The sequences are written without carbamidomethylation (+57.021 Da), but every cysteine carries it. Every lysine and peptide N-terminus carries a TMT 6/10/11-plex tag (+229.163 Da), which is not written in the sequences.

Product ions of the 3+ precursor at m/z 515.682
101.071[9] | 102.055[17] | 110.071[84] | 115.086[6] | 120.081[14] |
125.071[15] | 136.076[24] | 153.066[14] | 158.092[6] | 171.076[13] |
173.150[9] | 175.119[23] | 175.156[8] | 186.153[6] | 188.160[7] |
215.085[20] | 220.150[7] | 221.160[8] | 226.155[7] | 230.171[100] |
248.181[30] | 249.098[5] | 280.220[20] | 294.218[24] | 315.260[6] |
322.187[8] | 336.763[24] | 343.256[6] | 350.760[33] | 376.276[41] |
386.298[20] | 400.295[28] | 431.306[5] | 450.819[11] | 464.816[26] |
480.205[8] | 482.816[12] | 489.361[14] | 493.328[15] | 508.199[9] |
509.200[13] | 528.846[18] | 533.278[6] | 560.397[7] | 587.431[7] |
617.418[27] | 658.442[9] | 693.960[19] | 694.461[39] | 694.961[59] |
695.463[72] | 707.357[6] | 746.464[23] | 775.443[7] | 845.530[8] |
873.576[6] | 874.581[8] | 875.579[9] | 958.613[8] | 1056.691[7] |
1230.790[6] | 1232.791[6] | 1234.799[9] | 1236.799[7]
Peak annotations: {"whole tag": 230.17, "y1": 376.28, "b2^2": 350.76, "b3^2": 400.30, "y4": 617.42, "b4^2": 464.82, "b1^2": 294.22, "y5": 746.46, "b6^2": 528.85, "Imm-E": 102.06, "b5^2": 493.33, "y2": 489.36, "y7": 958.61, "y6": 845.53, "y3": 560.40, "b6": 1056.69, "b1": 587.43}
Putative peptide: KLVEGALK
Confidence in the match: 99%
Modified residues: only the fixed ones; Formula: C63[13C]12H132N13[15N]3O17; Bonds covered: 7 of 7; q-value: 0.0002; Order taken from the database: none

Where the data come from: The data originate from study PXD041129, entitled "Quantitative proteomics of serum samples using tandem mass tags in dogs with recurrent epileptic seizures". In terms of species, the sample is from Canis lupus. Serum proteins reduced, alkylated, acetone precipitated, trypsin digested, TMT six-plex labeled, combined with internal standard pool; nanoLC C18 120 min gradient, Q Exactive Plus DDA Top8. Sample details: material: serum. Enzyme used for proteolysis: trypsin.